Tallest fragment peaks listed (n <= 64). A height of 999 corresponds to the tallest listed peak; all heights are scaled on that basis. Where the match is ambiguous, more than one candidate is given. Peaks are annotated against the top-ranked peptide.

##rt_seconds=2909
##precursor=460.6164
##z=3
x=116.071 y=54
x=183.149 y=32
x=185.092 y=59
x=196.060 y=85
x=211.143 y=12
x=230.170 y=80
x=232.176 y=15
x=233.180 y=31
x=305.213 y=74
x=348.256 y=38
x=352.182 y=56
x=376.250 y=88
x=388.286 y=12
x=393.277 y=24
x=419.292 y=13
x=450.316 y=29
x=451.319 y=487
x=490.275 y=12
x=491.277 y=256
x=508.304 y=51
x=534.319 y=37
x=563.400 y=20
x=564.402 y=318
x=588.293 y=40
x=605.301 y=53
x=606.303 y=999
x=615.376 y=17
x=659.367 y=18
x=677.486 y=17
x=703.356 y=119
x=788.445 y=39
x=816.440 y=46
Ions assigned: y1 at 451.319, y2 at 564.402, y3 at 677.486, b1 at 376.250, b2 at 491.277, b3 at 606.303, b4 at 703.356, b5 at 816.440, b3-H2O at 588.293, a1 at 348.256, a5 at 788.445, int. PL-CO at 183.149, int. PL at 211.143, tag ion at 305.213
Match: (tmtpro)-ADDPLLK(tmtpro) (95%)
Modifications: a TMTpro tag on the N-terminus and a TMTpro tag on K7; Elemental formula: C50[13C]14H108N10[15N]4O18; Theoretical neutral mass: 1378.8317 Da; Error: -3.1 ppm; Explained intensity: 79%; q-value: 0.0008; Neutral mass: 1378.827 Da

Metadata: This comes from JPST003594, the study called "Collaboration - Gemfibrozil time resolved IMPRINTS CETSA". This sample is of Homo sapiens origin. The sample: strain: PC3; fraction: 7. Digestion of the proteins employed trypsin. Note that the data were acquired on Q Exactive with HCD fragmentation.